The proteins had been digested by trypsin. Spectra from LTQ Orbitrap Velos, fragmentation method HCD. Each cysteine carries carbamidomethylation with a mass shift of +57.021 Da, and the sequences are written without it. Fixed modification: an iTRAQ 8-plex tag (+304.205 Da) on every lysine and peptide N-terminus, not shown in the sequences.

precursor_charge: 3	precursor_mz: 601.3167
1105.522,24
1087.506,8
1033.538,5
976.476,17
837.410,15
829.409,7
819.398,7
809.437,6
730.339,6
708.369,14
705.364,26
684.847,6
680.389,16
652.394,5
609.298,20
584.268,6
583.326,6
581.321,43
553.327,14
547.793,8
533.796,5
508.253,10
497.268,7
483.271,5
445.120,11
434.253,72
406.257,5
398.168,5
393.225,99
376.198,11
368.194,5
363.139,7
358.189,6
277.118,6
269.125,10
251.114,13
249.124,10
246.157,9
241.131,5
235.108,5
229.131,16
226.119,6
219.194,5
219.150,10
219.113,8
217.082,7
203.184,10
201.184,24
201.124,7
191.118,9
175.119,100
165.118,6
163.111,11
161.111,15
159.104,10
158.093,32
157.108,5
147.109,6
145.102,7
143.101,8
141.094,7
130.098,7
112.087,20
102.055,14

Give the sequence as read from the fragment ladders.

The precursor m/z of 601.3167 at charge 3+ translates to a neutral mass of 1800.928 Da.

y series from the C-terminal end, starting value H2O + H+ (19.018):
y1 175.119: +156.101 = R
y2 246.157: +71.038 = A
y3 393.225: +147.068 = F
y4 508.253: +115.028 = D
y5 609.298: +101.045 = T
y6 708.369: +99.071 = V
y7 837.410: +129.041 = E
Delta mass, final y ion to intact peptide (MH+): 964.53 = a stretch that the mass alone does not identify

b ions, from the N-terminus, starting at a proton (1.007):
b1 434.253: +433.246 = E with the terminal +304.21
b2 581.321: +147.068 = F
b3 680.389: +99.068 = V
b4 809.437: +129.048 = E

Across the two ladders, b 809.437 to the complement of y 837.410: 156.10 = R

Calculated mass 1800.931 Da; matched peptide EFVEREVTDFAR.

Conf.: 99%
Fragment assignments: [(175.119, "y1"), (246.157, "y2"), (393.225, "y3"), (508.253, "y4"), (609.298, "y5"), (708.369, "y6"), (837.410, "y7"), (497.268, "y8^2"), (684.847, "y11^2"), (434.253, "b1"), (581.321, "b2"), (680.389, "b3"), (809.437, "b4"), (483.271, "b5^2"), (547.793, "b6^2"), (705.364, "b9^2"), (157.108, "y1-H2O"), (158.093, "y1-NH3"), (229.131, "y2-NH3"), (376.198, "y3-NH3"), (819.398, "y7-H2O"), (976.476, "y8-NH3"), (1105.522, "y9-NH3"), (406.257, "a1"), (553.327, "a2"), (652.394, "a3"), (191.118, "int FA-CO"), (201.124, "int VT"), (217.082, "int TD"), (219.113, "int FA"), (102.055, "imm. E"), (112.087, "imm. R-NH3")]